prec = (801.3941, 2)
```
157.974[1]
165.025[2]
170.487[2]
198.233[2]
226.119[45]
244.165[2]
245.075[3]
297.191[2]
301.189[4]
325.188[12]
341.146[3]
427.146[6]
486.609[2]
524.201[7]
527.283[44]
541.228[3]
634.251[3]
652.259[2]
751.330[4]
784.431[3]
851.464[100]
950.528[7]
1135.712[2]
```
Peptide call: [Gln->pyro-Glu]-QAEDPQVPQVPEGPK
Confidence in the match: 99%
Modified residues: cyclisation to pyroglutamate on the N-terminus
Precursor mass error: +0.2 ppm
Cleavages seen: 7 of 14
Species: Trichoplusia ni
Neutral mass: 1600.774 Da
Residues the ladder does not order: Q1-D4, P8-V10, P11-E12, P14-K15
Assignments: 244.165 is y_2; 301.189 is y_3; 527.283 is y_5; 851.464 is y_8; 950.528 is y_9; 427.146 is b_4; 524.201 is b_5; 652.259 is b_6; 751.330 is b_7; 634.251 is b_6-18; 226.119 is internal-PQ; 245.075 is internal-ED; 325.188 is internal-PQV; 341.146 is internal-DPQ

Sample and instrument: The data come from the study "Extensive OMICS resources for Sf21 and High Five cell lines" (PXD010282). Species in the dataset: Spodoptera frugiperda and Trichoplusia ni. Sample conditions: strain: High Five; material: cells; extract: tryptic peptides, high pH reversed-phase prefractionated; method: MaxQuant Andromeda peak list, HCD FTMS. The proteins underwent trypsin digestion. Where isotope peaks gave a fragment's charge, it was converted to its singly charged m/z.